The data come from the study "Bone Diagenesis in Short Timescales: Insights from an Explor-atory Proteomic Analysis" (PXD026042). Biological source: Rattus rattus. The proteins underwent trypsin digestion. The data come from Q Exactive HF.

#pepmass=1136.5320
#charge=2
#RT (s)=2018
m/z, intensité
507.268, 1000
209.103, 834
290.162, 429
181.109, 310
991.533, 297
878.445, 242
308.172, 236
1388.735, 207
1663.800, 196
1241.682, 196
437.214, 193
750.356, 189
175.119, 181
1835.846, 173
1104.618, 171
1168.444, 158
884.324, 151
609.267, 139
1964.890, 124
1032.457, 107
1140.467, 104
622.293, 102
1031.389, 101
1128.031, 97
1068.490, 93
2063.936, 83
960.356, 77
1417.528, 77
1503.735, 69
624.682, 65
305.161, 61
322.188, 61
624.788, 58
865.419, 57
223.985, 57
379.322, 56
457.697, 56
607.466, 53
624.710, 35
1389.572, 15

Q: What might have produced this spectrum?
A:
1) HAVEGDC(cam)DFHILKQDGQFR 0.99

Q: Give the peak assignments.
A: y4+ = 507.268 | b2+ = 209.103 | b3-H2O+ = 290.162 | a2+ = 181.109 | y8+ = 991.533 | y7+ = 878.445 | b3+ = 308.172 | y11+ = 1388.735 | y13+ = 1663.800 | y10+ = 1241.682 | b4+ = 437.214 | y6+ = 750.356 | y1+ = 175.119 | y15+ = 1835.846 | y9+ = 1104.618 | b10+ = 1168.444 | b8+ = 884.324 | b6+ = 609.267 | y16+ = 1964.890 | y5+ = 622.293 | b9+ = 1031.389 | y2-NH3+ = 305.161 | y2+ = 322.188